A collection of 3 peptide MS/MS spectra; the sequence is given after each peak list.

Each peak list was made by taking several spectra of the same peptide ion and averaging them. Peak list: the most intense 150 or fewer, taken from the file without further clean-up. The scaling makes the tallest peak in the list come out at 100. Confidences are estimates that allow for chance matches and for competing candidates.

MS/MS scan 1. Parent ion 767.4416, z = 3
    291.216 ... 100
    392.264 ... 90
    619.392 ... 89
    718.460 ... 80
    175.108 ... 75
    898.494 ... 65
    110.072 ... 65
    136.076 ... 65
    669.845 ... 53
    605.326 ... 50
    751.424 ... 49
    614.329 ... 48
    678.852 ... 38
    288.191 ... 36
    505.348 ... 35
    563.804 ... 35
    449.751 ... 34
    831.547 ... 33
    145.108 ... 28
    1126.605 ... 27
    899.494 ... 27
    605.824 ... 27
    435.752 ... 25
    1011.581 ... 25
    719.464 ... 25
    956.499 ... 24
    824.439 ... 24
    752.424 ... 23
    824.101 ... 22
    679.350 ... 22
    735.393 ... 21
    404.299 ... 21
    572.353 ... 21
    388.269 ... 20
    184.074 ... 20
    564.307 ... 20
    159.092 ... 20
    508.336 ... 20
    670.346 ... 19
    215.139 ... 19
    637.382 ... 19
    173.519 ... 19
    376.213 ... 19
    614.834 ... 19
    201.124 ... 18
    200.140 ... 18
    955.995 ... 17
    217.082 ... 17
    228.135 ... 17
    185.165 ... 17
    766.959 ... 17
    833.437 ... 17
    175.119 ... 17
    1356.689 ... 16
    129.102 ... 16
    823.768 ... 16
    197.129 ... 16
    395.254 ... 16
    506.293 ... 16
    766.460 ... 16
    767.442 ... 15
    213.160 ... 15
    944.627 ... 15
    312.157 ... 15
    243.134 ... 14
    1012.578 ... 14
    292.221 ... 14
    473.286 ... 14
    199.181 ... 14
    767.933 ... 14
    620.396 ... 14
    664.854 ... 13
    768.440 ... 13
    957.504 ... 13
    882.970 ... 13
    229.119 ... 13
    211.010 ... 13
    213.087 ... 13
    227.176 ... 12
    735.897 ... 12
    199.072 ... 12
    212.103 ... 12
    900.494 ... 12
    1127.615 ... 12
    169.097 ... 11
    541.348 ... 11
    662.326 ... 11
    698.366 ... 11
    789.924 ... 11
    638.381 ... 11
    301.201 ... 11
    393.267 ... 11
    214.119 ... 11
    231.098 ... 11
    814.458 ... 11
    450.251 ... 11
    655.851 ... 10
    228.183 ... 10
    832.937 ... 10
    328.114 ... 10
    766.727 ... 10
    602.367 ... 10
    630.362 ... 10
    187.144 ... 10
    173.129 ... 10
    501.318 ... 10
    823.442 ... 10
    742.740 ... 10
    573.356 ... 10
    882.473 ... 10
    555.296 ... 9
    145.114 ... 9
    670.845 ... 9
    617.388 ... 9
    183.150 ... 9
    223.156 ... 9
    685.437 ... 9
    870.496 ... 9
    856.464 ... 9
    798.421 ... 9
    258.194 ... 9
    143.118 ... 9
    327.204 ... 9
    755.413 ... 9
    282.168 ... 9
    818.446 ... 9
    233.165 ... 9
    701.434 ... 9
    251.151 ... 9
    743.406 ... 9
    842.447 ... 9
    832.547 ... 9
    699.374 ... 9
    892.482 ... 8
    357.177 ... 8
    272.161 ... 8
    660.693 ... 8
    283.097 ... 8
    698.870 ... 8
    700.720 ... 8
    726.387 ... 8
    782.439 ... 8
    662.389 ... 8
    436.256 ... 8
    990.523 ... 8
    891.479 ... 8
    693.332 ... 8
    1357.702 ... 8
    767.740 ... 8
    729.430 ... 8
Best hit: (+144.10)-HIIENFLDTELLVNITK(+144.10)
Probability correct: 0.99
Assigned peaks: 110.07 immonium H | 145.11 cleaved tag | 185.17 int LV-CO | 187.14 int IT-CO | 197.13 int IT-H2O | 199.07 int DT-H2O | 199.18 int II-CO | 200.14 int NI-CO | 201.12 int LD-CO | 213.09 int TE-H2O | 213.16 int LV | 214.12 int VN | 215.14 int IT | 217.08 int DT | 227.18 int II | 228.14 int NI | 229.12 int LD | 231.10 int TE | 243.13 int IE | 282.17 b1+ | 291.22 y1+ | 292.22 y1+ M+1 | 327.20 int LVN | 357.18 int IEN | 376.21 b5++ | 392.26 y2+ | 393.27 y2+ M+1 | 395.25 b2+ | 449.75 b6++ | 450.25 b6++ M+1 | 505.35 y3+ | 506.29 b7++ | 508.34 b3+ | 555.30 b8-NH3++ | 563.80 b8++ | 564.31 b8++ M+1 | 602.37 y4-NH3+ | 605.33 b9-H2O++ | 605.82 b9-H2O++ M+1 | 614.33 b9++ | 614.83 b9++ M+1 | 619.39 y4+ | 620.40 y4+ M+1 | 637.38 b4+ | 638.38 b4+ M+1 | 669.85 b10-H2O++ | 670.35 b10-H2O++ M+1 | 670.85 b10-H2O++ M+2 | 678.85 b10++ | 679.35 b10++ M+1 | 701.43 y5-NH3+ | 718.46 y5+ | 719.46 y5+ M+1 | 726.39 b11-H2O++ | 735.39 b11++ | 735.90 b11++ M+1 | 751.42 b5+ | 752.42 b5+ M+1 | 767.44 parent+++ | 831.55 y6+ | 832.55 y6+ M+1 | 870.50 a6+ | 898.49 b6+ | 899.49 b6+ M+1 | 900.49 b6+ M+2 | 944.63 y7+ | 1011.58 b7+ | 1012.58 b7+ M+1 | 1126.61 b8+ | 1127.62 b8+ M+1 | 1356.69 b10+ | 1357.70 b10+ M+1

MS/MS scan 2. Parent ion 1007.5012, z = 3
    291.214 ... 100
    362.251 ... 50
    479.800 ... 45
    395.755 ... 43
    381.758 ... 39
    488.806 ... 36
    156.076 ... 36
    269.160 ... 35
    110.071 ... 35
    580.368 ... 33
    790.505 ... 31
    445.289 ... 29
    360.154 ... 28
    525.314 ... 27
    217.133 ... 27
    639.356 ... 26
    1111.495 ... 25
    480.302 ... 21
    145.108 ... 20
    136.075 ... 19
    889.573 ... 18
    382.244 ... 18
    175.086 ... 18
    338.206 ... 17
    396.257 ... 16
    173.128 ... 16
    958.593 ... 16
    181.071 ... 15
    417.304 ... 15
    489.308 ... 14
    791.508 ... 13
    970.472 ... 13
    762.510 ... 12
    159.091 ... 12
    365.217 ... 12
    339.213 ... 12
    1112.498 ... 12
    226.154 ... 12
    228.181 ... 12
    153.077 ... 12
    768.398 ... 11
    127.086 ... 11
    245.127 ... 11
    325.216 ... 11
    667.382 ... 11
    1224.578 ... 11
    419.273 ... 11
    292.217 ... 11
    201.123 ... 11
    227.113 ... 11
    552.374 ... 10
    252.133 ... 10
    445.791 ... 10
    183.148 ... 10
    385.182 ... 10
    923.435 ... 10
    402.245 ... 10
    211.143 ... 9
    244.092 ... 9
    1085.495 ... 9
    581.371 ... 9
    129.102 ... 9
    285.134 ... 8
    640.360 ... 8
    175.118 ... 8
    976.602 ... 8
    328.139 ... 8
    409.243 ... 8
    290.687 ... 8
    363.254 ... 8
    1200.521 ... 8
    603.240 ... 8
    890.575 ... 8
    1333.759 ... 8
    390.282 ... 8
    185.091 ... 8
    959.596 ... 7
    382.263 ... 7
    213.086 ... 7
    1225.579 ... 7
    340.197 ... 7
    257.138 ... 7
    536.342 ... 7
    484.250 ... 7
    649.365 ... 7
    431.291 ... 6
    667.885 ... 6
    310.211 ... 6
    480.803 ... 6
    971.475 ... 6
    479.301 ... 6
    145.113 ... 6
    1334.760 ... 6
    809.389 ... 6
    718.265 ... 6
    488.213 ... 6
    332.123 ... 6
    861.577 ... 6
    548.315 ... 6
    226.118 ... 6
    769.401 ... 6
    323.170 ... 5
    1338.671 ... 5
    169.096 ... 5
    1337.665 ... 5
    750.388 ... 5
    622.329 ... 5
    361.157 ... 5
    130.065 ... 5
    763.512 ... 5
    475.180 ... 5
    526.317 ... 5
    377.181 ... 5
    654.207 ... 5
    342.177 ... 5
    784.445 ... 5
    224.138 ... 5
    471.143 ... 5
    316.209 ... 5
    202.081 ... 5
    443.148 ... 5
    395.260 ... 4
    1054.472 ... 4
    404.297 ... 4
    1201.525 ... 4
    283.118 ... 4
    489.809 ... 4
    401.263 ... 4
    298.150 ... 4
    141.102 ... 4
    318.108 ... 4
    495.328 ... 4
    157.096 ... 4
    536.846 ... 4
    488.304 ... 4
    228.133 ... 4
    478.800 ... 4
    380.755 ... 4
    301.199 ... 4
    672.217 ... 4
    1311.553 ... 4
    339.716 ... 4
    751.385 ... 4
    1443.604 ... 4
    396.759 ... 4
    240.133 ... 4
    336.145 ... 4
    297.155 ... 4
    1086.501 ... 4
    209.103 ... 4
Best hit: (+144.10)-K(+144.10)YPIVSIEDPFDQDDW(+15.99)ENYAK(+144.10)
Probability correct: 0.99
Assigned peaks: 136.08 immonium Y | 145.11 cleaved tag | 159.09 immonium W | 173.13 int SI-CO | 183.15 int PI-CO | 185.09 int DP-CO | 201.12 int SI | 211.14 int PI | 213.09 int DP | 217.13 int PF-CO | 244.09 int DQ | 245.13 int PF | 290.69 b2++ | 291.21 y1+ | 292.22 y1+ M+1 | 310.21 int PIV | 318.11 int DW(+15.99) | 332.12 int W(+15.99)E | 360.15 int DPF | 361.16 int DPF M+1 | 362.25 y2+ | 363.25 y2+ M+1 | 395.76 b4++ | 396.26 b4++ M+1 | 396.76 b4++ M+2 | 417.30 b1+ | 445.29 b5++ | 445.79 b5++ M+1 | 475.18 int DPFD | 479.80 b6-H2O++ | 480.30 b6-H2O++ M+1 | 480.80 b6-H2O++ M+2 | 488.21 int PFDQ | 488.81 b6++ | 489.31 b6++ M+1 | 489.81 b6++ M+2 | 525.31 y3+ | 526.32 y3+ M+1 | 536.34 b7-H2O++ | 536.85 b7-H2O++ M+1 | 552.37 a2+ | 580.37 b2+ | 581.37 b2+ M+1 | 603.24 int PFDQD | 622.33 y4-NH3+ | 639.36 y4+ | 640.36 y4+ M+1 | 667.38 b9++ | 667.89 b9++ M+1 | 718.27 int PFDQDD | 750.39 y5-H2O+ | 751.39 y5-H2O+ M+1 | 762.51 a4+ | 763.51 a4+ M+1 | 768.40 y5+ | 769.40 y5+ M+1 | 790.51 b4+ | 791.51 b4+ M+1 | 861.58 a5+ | 889.57 b5+ | 890.58 b5+ M+1 | 958.59 b6-H2O+ | 959.60 b6-H2O+ M+1 | 970.47 y6+ | 971.48 y6+ M+1 | 976.60 b6+ | 1085.50 y7+ | 1086.50 y7+ M+1 | 1200.52 y8+ | 1201.53 y8+ M+1 | 1311.55 y9-NH3+ | 1333.76 b9+ | 1334.76 b9+ M+1 | 1443.60 y10+

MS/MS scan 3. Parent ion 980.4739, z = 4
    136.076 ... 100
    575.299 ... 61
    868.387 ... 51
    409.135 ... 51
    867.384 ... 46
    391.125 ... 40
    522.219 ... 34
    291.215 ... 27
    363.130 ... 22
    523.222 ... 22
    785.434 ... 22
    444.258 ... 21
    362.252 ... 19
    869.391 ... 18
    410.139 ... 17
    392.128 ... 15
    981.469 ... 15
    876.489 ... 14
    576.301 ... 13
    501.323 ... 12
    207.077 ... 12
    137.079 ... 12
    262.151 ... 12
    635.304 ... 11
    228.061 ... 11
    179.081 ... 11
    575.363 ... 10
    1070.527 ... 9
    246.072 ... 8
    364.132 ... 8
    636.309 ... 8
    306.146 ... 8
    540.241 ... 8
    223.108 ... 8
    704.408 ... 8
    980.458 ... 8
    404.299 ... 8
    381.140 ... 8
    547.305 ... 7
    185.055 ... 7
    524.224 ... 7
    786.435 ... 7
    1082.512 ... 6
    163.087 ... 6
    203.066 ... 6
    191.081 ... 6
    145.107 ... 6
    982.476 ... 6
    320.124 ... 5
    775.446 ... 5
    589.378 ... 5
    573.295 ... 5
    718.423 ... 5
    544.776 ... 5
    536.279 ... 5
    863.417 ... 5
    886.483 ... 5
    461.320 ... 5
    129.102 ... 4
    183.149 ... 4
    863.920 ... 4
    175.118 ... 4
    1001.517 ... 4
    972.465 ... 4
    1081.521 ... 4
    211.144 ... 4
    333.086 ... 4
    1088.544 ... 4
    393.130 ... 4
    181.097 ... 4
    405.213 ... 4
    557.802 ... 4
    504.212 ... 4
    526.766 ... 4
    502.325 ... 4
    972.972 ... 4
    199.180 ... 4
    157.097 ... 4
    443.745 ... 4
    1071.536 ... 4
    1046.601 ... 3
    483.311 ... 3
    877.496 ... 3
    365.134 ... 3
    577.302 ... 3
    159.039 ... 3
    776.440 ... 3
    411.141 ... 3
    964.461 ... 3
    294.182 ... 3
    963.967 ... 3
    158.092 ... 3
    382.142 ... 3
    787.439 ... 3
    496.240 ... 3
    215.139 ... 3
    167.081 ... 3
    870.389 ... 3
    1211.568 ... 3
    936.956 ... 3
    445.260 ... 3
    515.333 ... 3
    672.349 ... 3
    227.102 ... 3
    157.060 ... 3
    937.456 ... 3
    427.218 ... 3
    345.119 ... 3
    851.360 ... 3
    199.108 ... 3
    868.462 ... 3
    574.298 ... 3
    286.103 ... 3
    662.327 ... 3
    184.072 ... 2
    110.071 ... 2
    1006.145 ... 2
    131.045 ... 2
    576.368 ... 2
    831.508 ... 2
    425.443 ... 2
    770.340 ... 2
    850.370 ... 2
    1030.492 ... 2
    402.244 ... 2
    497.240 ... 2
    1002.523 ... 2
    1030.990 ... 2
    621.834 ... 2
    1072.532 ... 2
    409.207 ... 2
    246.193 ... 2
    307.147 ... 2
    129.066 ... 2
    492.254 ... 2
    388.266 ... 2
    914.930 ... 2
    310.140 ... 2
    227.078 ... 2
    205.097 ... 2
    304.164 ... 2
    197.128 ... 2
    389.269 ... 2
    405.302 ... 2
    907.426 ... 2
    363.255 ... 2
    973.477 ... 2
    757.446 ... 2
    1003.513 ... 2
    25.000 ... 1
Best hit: (+144.10)-IGEMPLTDSILC(+57.02)DGLTDAFHNC(+57.02)HMGITAENVAK(+144.10)
Probability correct: 0.99
Assigned peaks: 110.07 immonium H | 145.11 cleaved tag | 291.22 y1+ | 333.09 int C(+57.02)DG | 362.25 y2+ | 363.26 y2+ M+1 | 427.22 int PLTD | 444.26 b3+ | 445.26 b3+ M+1 | 461.32 y3+ | 492.25 y12+++ | 547.31 a4+ | 575.30 b4+ | 575.36 y4+ | 576.30 b4+ M+1 | 576.37 y4+ M+1 | 577.30 b4+ M+2 | 672.35 b5+ | 704.41 y5+ | 757.45 a6+ | 775.45 y6+ | 776.44 y6+ M+1 | 785.43 b6+ | 786.44 b6+ M+1 | 787.44 b6+ M+2 | 863.42 y14++ | 863.92 y14++ M+1 | 868.46 b7-H2O+ | 876.49 y7+ | 877.50 y7+ M+1 | 886.48 b7+ | 936.96 y15++ | 937.46 y15++ M+1 | 963.97 y16-NH3++ | 964.46 y16-NH3++ M+1 | 972.47 y16++ | 972.97 y16++ M+1 | 973.48 y16++ M+2 | 1001.52 b8+ | 1002.52 b8+ M+1 | 1003.51 b8+ M+2 | 1046.60 y9+ | 1070.53 b9-H2O+ | 1071.54 b9-H2O+ M+1 | 1072.53 b9-H2O+ M+2 | 1088.54 b9+

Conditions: The biological source of the sample is Plasmodium falciparum. Frag. method: HCD.